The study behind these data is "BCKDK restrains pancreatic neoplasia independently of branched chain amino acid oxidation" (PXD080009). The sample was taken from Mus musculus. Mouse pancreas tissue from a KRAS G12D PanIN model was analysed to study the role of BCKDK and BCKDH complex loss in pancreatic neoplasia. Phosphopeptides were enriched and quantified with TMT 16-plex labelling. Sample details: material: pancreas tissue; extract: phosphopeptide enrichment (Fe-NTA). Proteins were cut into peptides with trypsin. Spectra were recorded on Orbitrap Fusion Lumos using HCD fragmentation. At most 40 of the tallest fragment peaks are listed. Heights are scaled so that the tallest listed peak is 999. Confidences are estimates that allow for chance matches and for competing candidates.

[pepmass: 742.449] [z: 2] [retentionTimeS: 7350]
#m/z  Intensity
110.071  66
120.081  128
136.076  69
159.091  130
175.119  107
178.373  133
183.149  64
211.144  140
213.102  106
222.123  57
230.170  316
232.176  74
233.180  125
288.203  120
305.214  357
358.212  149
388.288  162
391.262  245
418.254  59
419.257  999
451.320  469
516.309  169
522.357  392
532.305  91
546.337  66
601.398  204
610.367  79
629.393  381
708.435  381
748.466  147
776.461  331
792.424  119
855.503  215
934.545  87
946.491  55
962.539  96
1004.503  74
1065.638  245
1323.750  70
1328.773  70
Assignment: [+304.2071]-NPLFWAK[+304.2071], probability 99%
Mods: a TMTpro tag on the N-terminus and a TMTpro tag on K7; Formula: C60[13C]14H112N12[15N]4O15; Theoretical neutral mass: 1482.8844 Da; Explained intensity: 73%; Bonds covered: 6 of 6; Source protein: Bile salt-activated lipase (Cel, Q64285); Neutral mass: 1482.883 Da; Stretches of unproven order: none
Labelled peaks: imm(F) 120.081 | imm(W) 159.091 | internal PL-CO 183.149 | internal PL 211.144 | whole tag 305.214 | internal PLF 358.212 | a1 391.262 | b1 419.257 | y1 451.320 | b2 516.309 | y2 522.357 | a3 601.398 | b3 629.393 | y3 708.435 | a4 748.466 | b4 776.461 | y4 855.503 | a5 934.545 | b5 962.539 | y6 1065.638